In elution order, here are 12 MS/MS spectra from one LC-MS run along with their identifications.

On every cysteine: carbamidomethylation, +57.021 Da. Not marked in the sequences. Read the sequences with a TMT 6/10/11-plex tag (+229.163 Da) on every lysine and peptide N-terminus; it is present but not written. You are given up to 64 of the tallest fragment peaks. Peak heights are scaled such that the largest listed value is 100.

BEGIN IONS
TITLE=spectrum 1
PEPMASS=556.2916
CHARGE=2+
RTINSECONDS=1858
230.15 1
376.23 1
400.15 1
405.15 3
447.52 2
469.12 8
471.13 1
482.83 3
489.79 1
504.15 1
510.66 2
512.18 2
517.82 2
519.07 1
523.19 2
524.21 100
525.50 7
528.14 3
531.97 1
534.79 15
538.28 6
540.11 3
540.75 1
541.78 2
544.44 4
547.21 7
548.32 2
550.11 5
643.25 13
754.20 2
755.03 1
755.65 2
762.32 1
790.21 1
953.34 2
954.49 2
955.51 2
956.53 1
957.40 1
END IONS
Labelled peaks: 469.12 y3 +FM(ox)R, 528.14 b4, 643.25 b5 +D, 547.21 precursor-H2O^2
Top hit: AVAGDFM(ox)R [0.90]

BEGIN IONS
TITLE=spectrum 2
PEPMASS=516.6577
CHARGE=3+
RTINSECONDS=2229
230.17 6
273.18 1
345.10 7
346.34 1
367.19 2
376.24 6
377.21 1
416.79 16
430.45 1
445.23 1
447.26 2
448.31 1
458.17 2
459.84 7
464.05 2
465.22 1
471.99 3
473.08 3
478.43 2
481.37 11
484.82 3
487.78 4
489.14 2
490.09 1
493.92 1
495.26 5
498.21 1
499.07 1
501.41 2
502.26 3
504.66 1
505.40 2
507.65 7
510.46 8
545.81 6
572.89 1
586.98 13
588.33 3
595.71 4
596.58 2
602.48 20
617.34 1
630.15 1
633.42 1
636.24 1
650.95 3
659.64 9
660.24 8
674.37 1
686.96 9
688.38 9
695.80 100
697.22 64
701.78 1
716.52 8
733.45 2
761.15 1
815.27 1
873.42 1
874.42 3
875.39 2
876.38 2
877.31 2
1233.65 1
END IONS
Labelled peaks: 376.24 y1 +K, 416.79 y3^2 +VK, 481.37 y4^2 +E, 545.81 y5^2 +E, 602.48 y6^2 +L, 345.10 b1 +D, 458.17 b2 +L, 586.98 b6^2, 688.38 a4, 510.46 precursor-H2O^3, 377.21 y1 isotope
Top hit: DLEEVKK [0.99]

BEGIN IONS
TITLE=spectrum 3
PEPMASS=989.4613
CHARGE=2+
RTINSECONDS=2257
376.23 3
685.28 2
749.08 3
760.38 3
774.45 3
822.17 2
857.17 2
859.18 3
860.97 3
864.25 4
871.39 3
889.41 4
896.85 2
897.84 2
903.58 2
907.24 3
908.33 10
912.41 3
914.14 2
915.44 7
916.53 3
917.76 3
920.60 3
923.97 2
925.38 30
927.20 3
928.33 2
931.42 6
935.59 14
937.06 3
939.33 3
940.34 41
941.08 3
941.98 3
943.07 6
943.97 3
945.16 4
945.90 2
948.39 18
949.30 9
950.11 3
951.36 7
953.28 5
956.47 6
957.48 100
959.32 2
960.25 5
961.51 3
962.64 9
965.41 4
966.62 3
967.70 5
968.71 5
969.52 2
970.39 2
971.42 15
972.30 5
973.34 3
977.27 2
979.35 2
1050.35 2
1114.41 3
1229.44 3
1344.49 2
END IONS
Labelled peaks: 376.23 y1 +K, 912.41 y5, 1114.41 y7 +DS, 1229.44 y8 +D, 1344.49 y9 +D, 864.25 b6, 979.35 b7 +D, 961.51 b7-H2O
Top hit: SM(ox)AVDDDSPEM(ox)YK [0.90]

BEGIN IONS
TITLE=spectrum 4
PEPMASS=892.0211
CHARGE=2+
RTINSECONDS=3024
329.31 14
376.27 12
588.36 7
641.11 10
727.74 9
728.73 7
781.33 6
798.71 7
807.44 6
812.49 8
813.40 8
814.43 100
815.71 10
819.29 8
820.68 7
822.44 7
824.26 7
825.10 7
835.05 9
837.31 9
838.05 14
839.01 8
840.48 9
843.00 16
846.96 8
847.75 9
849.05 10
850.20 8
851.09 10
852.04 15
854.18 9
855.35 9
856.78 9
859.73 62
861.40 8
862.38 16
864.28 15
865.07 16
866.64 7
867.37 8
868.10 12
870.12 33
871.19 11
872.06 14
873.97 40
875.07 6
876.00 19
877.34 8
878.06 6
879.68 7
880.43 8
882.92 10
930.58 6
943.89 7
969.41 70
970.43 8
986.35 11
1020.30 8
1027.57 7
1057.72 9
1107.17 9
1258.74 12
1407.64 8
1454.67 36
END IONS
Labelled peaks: 376.27 y1 +K, 588.36 y3 +IV, 814.43 y5 +PE, 986.35 y7 +GD, 1057.72 y8 +A, 1258.74 y10 +SN, 1454.67 y12 +PV, 727.74 y12^2, 329.31 b1 +V, 969.41 b8, 1407.64 b12, 837.31 b7-NH3, 882.92 precursor-H2O^2, 970.43 b8 isotope
Top hit: VPVSNAGDPEIVK [0.99]

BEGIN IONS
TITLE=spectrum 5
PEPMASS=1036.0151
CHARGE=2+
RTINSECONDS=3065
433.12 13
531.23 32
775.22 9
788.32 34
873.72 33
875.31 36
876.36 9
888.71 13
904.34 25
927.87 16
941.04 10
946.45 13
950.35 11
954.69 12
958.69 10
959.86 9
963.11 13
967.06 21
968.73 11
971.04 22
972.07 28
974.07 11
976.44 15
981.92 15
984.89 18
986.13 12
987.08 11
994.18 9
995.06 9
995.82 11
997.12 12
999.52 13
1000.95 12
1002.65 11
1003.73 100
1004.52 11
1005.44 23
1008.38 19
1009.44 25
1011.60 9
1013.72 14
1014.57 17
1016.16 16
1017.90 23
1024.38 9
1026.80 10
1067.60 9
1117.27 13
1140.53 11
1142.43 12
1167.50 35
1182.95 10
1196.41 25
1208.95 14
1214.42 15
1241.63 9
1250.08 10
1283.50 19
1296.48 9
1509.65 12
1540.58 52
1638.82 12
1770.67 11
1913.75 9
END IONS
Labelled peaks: 433.12 y2 +GK, 788.32 y5 +PEE, 875.31 y6 +S, 1167.50 y8 +YE, 1296.48 y9 +E, 1540.58 y11 +PF, 1770.67 y13 +TE, 531.23 b3 +ATE, 775.22 b5 +PF, 904.34 b6 +E, 1196.41 b8 +YE, 1283.50 b9 +S, 1509.65 b11 +PE, 1026.80 precursor-H2O^2
Top hit: ATEPFEYESPEEGK [0.99]

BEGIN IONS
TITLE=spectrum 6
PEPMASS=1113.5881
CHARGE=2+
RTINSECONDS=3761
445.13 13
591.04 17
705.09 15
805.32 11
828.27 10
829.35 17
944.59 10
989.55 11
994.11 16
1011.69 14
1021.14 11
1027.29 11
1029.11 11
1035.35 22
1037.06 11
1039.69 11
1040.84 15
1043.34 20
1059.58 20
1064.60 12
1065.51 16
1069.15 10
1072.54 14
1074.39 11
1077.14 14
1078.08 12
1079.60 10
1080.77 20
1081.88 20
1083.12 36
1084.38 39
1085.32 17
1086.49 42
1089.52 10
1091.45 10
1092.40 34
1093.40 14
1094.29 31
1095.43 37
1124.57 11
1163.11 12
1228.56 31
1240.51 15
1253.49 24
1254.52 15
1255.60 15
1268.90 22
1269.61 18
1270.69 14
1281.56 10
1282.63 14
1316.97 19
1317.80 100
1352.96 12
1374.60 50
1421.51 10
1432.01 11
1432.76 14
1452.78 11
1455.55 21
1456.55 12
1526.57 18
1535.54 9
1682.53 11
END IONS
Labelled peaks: 828.27 y8, 1027.29 y11 +AGA, 1124.57 y12 +P, 1421.51 y15 +PSL, 1535.54 y17 +GG, 445.13 b2 +QS, 805.32 b6, 989.55 b8 +PS
Top hit: QSVFGGPSLPAGAGAPEALDR [0.90]

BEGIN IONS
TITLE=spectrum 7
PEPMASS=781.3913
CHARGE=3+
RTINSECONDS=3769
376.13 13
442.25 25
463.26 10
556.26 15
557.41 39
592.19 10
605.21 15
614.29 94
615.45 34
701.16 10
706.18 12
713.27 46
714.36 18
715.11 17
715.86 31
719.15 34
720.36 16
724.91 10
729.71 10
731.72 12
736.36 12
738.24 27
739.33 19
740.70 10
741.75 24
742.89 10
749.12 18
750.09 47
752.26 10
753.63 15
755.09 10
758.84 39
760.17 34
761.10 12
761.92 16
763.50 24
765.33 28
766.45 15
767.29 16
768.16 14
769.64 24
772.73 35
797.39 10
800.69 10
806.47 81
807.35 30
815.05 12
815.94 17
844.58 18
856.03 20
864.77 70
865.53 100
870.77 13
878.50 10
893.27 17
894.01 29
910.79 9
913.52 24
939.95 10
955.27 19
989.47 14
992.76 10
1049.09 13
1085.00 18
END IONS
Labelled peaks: 442.25 y4, 557.41 y5 +D, 614.29 y6 +G, 713.27 y7 +V, 913.52 y9 +SL, 894.01 y16^2, 556.26 b3 +NIV, 806.47 b5 +YS, 758.84 b11^2, 864.77 b13^2 +LV, 1049.09 b17^2, 750.09 b11-H2O^2, 856.03 b13-H2O^2, 615.45 y6 isotope, 714.36 y7 isotope, 807.35 b5 isotope
Top hit: NIVYSCNEGYSLVGDPVAR [0.90]

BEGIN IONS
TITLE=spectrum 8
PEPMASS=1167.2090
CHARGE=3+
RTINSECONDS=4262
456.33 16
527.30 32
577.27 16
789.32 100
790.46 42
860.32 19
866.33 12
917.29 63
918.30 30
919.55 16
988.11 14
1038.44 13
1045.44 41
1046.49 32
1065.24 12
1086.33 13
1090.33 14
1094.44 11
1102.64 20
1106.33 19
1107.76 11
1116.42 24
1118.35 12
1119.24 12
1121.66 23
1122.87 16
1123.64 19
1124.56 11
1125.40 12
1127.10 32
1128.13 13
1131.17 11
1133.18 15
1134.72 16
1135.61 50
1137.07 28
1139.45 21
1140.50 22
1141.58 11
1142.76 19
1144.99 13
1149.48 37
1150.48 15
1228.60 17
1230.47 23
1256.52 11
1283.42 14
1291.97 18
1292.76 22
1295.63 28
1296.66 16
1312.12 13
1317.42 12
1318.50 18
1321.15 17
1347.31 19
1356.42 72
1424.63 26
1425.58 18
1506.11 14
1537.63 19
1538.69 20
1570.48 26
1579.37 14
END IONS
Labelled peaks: 577.27 y5, 789.32 y7 +PD, 860.32 y8 +A, 1045.44 y11 +GAG, 1116.42 y12 +A, 1230.47 y14 +GG, 1038.44 y21^2, 456.33 b2 +IL, 527.30 b3 +A, 1295.63 b10, 1424.63 b11 +E, 1537.63 b12 +I, 1135.61 b18^2, 1256.52 b22^2, 1291.97 b23^2 +A, 1356.42 b25^2 +GA, 1506.11 b28^2 +PDS, 917.29 y9 or y19^2, 1579.37 y31^2 or b29^2, 790.46 y7 isotope, 1046.49 y11 isotope, 1296.66 b10 isotope, 1425.58 b11 isotope, 1538.69 b12 isotope
Top hit: ILAPGEEENLEIEDDEDEGGAGAGAPDSFPAR [0.90]

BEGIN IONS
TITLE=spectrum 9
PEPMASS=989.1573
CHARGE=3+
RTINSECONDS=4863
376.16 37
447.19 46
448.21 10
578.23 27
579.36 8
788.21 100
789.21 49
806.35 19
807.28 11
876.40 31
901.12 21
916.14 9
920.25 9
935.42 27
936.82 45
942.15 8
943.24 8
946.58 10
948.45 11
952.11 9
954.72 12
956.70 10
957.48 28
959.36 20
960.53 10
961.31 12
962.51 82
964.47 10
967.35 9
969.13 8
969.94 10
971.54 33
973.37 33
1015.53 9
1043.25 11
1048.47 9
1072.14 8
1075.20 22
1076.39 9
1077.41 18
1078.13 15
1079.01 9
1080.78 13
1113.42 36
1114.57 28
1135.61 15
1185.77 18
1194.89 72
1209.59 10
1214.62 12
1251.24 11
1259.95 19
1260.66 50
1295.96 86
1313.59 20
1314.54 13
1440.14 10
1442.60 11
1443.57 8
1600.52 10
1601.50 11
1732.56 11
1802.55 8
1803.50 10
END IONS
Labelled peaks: 376.16 y1 +K, 447.19 y2 +A, 578.23 y3 +M, 806.35 y5 +DL, 935.42 y6 +E, 1048.47 y7 +L, 1135.61 y8 +S, 876.40 y14^2, 788.21 b5, 1113.42 b8 +PEV, 1214.62 b9 +T, 1313.59 b10 +V, 1442.60 b11 +E, 916.14 b15^2, 959.36 b16^2 +S, 1194.89 b20^2, 1259.95 b21^2 +M, 1295.96 b22^2 +A, 967.35 y16-H2O^2, 448.21 y2 isotope, 579.36 y3 isotope, 789.21 b5 isotope, 807.28 y5 isotope, 1114.57 b8 isotope, 1314.54 b10 isotope, 1443.57 b11 isotope
Top hit: QEDSVPEVTVEDSGESLEDLMAK [0.99]

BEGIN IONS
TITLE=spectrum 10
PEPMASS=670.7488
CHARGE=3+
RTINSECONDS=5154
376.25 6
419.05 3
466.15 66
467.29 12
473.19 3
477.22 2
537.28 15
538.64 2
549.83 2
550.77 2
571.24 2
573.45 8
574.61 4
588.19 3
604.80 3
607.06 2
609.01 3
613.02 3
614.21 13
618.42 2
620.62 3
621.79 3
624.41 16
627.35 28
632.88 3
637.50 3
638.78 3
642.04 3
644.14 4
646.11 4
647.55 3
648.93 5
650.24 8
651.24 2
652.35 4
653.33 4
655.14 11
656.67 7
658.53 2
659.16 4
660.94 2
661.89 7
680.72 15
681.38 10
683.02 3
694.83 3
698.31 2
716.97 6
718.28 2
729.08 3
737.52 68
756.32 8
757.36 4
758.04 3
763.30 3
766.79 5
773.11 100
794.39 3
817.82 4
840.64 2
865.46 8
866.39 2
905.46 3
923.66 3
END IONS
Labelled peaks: 466.15 y4, 537.28 y5 +A, 650.24 y6 +L, 763.30 y7 +L, 655.14 b5, 865.46 b7 +PL, 624.41 b11^2, 680.72 b12^2 +L, 737.52 b13^2 +L, 773.11 b14^2 +A, 627.35 a5, 467.29 y4 isotope, 651.24 y6 isotope, 866.39 b7 isotope
Top hit: AGLALPLPEGVLLAPPPR [0.90]

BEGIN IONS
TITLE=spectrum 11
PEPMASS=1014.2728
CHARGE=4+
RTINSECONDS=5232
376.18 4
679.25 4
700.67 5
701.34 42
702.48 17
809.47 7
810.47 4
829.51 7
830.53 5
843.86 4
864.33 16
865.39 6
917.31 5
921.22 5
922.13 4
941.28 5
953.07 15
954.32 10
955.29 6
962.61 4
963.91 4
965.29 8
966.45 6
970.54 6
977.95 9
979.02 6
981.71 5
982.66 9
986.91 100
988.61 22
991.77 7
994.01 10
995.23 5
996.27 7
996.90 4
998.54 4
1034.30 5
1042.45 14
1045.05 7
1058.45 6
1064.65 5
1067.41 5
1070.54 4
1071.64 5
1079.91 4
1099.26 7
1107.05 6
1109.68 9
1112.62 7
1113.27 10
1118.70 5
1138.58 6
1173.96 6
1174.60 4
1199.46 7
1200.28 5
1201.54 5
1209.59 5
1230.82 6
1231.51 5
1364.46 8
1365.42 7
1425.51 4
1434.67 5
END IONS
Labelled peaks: 376.18 y1 +K, 701.34 y4 +PEV, 864.33 y5 +Y, 965.29 y6 +T, 994.01 y15^2, 941.28 b6, 1070.54 b7 +E, 986.91 b16^2, 1173.96 b19^2 +PYD, 977.95 b16-H2O^2 or b16-NH3^2, 1042.45 y16^2 or a7, 702.48 y4 isotope, 865.39 y5 isotope, 966.45 y6 isotope
Top hit: AWVNQLETQTGEASNLPYDVTTEQALTYPEVK [0.90]

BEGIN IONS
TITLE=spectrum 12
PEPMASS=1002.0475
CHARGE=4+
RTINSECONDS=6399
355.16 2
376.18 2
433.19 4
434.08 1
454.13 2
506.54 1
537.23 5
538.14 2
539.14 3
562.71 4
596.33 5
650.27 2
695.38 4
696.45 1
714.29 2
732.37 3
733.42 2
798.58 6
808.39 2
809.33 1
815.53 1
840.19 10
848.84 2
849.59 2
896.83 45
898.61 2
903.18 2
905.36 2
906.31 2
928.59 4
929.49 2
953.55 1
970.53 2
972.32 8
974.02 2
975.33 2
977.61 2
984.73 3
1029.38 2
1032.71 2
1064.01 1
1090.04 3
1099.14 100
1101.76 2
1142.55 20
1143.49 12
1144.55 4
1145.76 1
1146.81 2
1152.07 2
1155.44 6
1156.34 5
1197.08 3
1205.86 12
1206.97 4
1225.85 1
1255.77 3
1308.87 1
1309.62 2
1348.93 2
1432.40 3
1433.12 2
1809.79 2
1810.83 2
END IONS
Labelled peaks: 376.18 y1 +K, 433.19 y2 +G, 732.37 y5 +GLE, 972.32 y17^2, 1155.44 y21^2, 1205.86 y22^2 +T, 1432.40 y27^2, 1142.55 b10, 840.19 b16-H2O^2, 434.08 y2 isotope, 733.42 y5 isotope, 1143.49 b10 isotope
Top hit: GEGAGIDVTLPAGEVTLPGVSGDISLPEVALEGLEGK [0.90]

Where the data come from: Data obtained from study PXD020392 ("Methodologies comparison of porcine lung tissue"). The origin of the sample is Sus scrofa domesticus. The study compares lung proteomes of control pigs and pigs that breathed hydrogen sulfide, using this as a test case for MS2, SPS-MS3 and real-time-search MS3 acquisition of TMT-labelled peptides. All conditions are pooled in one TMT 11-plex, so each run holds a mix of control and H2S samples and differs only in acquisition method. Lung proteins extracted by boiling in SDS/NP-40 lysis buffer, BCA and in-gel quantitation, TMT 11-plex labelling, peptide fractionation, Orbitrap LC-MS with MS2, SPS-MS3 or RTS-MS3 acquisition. Sample details: material: lung tissue; tmt mix: control and hydrogen sulfide inhalation lung samples; fraction: fraction 4. Digestion: trypsin. Instrument: Orbitrap Fusion Lumos; fragmentation: CID. Fragment m/z values are accurate only to about 0.5.